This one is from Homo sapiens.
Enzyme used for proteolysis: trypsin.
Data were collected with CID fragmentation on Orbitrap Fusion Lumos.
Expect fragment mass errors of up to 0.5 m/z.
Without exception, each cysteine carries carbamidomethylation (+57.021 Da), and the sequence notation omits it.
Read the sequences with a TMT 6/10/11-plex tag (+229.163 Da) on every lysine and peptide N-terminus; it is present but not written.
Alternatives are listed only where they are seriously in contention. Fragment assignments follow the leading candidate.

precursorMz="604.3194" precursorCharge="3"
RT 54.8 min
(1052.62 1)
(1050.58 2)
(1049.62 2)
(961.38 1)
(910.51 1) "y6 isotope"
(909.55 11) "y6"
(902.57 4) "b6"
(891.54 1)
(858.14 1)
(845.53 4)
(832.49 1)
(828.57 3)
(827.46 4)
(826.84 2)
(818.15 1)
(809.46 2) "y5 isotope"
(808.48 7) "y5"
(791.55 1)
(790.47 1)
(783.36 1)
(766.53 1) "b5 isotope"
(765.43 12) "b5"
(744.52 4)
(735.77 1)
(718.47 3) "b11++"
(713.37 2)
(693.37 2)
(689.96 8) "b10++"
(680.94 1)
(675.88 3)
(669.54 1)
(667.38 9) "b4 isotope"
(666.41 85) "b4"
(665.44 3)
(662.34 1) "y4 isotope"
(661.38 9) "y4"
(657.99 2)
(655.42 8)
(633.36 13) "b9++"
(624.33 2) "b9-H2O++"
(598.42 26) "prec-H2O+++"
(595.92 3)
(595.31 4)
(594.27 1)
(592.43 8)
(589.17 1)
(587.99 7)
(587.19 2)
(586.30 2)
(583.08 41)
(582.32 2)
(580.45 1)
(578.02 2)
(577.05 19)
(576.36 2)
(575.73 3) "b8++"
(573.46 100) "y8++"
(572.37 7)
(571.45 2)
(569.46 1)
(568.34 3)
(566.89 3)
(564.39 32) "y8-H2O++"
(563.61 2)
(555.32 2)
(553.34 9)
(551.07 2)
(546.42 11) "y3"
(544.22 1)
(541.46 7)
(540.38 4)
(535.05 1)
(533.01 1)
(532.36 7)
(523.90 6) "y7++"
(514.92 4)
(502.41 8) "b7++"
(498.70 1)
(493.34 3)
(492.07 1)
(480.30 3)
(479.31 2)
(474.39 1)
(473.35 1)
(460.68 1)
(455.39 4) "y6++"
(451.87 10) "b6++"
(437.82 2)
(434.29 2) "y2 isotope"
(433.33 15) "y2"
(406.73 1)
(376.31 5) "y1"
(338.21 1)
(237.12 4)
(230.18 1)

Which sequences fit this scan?
SFSDVHTM(ox)DLGK
How sure: 0.99

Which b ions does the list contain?
b4, b5, b6, b7, b8, b9, b10 and b11.

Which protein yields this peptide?
Rab9 effector protein with kelch motifs (RABEPK, Q7Z6M1), residues 61 to 72.